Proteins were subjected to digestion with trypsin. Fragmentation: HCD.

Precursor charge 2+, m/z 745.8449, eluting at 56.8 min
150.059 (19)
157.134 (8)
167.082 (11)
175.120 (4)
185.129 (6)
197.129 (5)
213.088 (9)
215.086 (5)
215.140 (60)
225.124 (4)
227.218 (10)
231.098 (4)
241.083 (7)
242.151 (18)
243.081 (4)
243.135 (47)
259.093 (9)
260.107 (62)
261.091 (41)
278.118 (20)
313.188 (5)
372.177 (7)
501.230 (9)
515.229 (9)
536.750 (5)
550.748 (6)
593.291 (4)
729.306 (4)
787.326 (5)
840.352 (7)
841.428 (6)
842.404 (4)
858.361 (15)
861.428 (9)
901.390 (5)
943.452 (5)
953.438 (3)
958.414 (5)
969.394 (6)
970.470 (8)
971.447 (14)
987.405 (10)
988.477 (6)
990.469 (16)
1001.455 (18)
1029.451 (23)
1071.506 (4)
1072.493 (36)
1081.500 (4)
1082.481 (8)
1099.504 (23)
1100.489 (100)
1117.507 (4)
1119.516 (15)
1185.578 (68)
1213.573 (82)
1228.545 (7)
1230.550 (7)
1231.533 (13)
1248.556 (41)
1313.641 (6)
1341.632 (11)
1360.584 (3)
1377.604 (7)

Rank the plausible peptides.
LEEEEDRGAALQM
Confidence: 0.99

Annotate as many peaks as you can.
y1 150.059, AL-CO internal 157.134, AL internal 185.129, a2 215.140, b2-H2O 225.124, EE-CO internal 231.098, EE-H2O internal 241.083, LQ internal 242.151, b2 243.135, EE internal 259.093, y2-H2O 260.107, y2-NH3 261.091, y2 278.118, ALQ internal 313.188, b3 372.177, b9++ 515.229, b10++ 550.748, y8 861.428, b7 901.390, b8 958.414, y9 990.469, a9 1001.455, b9 1029.451, a10 1072.493, b10-H2O 1082.481, b10 1100.489, y10 1119.516, a11 1185.578, b11 1213.573, y11-H2O 1230.550, y11-NH3 1231.533, y11 1248.556, a12 1313.641, b12 1341.632, y12-NH3 1360.584, y12 1377.604

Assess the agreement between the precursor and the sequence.
+2.3 ppm, based on a calculated m/z of 745.8432.

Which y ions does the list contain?
y1, y2, y8, y9, y10, y11 and y12.

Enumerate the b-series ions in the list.
b2, b3, b7, b8, b9, b10, b11 and b12.